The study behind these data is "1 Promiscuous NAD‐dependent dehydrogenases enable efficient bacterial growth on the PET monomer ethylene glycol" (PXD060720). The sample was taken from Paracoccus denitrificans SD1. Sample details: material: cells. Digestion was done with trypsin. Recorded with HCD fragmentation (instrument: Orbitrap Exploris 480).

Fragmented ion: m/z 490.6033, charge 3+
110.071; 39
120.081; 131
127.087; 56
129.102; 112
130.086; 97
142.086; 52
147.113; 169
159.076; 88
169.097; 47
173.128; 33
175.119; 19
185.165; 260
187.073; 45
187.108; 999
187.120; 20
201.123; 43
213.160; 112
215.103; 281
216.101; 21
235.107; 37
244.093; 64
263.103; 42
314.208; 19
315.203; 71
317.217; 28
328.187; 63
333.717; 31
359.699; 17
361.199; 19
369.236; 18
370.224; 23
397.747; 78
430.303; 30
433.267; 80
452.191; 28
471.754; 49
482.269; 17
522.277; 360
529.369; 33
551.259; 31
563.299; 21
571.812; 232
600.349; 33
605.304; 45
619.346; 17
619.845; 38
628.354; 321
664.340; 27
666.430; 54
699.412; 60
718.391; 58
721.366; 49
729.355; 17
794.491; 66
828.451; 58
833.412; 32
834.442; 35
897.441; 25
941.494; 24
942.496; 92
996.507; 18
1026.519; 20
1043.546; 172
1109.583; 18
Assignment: DVLVTNEVREPAK
Confidence in the match: secure, 99%
Modifications: none
Share of listed intensity explained: 72%
Bonds covered: 9 of 12
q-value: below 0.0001
Observed mass: 1468.788 Da
Ions assigned:
ion	m/z
y1-18	129.102
y1-17	130.086
y1	147.113
PA internal	169.097
VL-28 internal	185.165
a2	187.108
y2-17	201.123
VL internal	213.160
b2	215.103
NE internal	244.093
LVT internal	314.208
y3	315.203
b3	328.187
y8^2	471.754
VREP internal	482.269
y9^2	522.277
y10-17^2	563.299
y10^2	571.812
y5	600.349
y11-18^2	619.346
y11-17^2	619.845
y11^2	628.354
y6	699.412
y7	828.451
y8	942.496
y9-17	1026.519
y9	1043.546